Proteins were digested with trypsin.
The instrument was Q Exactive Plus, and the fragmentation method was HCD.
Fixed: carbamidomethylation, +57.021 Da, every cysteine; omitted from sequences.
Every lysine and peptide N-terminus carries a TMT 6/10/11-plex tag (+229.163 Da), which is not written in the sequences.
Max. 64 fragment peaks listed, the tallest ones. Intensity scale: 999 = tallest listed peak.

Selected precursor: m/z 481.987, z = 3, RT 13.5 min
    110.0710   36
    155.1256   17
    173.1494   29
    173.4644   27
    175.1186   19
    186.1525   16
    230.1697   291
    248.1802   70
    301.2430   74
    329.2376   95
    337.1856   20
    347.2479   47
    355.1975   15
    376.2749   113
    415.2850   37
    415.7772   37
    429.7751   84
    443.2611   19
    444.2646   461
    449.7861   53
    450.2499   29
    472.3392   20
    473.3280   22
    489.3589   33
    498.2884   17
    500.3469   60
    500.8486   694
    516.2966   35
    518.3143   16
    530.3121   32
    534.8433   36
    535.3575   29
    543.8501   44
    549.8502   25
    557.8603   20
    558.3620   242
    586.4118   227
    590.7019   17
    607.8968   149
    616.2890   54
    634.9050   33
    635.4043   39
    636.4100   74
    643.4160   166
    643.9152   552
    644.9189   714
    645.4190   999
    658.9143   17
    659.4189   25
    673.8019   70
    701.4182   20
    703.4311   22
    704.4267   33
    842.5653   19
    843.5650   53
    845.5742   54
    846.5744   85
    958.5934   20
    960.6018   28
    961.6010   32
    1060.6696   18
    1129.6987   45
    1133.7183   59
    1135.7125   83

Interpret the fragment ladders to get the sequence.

The precursor, m/z 481.987 with charge state 3+, has neutral mass 1442.939 Da.

In the y series, reading runs from the C-terminus and begins at water plus a proton (19.018):
y1 376.2749: +357.2571 = K(+229.16)
y2 489.3589: +113.0840 = L/I
y3 586.4118: +97.0529 = P
What remains between the final y ion and the whole peptide (MH+)? 857.53 = a stretch that the mass alone does not identify

b series from the N-terminal end, starting value H+ (1.007):
b1 329.2376: +328.2303 = V with the terminal +229.16
b2 444.2646: +115.0270 = tentatively D

Given the precursor mass, the b ion at 444.2646 and the y ion at 586.4118 break bonds that are 414.28 apart: perhaps G + K(+229.16) (order unknown)

So far the sequence reads V[gap 115.0270][gap 414.28]PLK, with masses in place of the unread parts. Leu and Ile weigh the same, so both are written L.

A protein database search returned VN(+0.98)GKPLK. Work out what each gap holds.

115.0270 = N(+0.98) (calculated 115.027)
414.28 = GK(+229.16) (calculated 414.279)
Its calculated mass is 1442.943 Da, and the precursor gives 1442.939.

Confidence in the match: 99%
Identified fragments: y5^2+ = 500.8486; b2 = 444.2646; tag ion = 230.1697; y6^2+ = 558.3620; y3 = 586.4118; y1 = 376.2749; b1 = 329.2376; b4^2+ = 429.7751; a1 = 301.2430; b6^2+ = 534.8433; y2 = 489.3589; int. N(+0.98)GK = 530.3121; y6-NH3^2+ = 549.8502; y4^2+ = 472.3392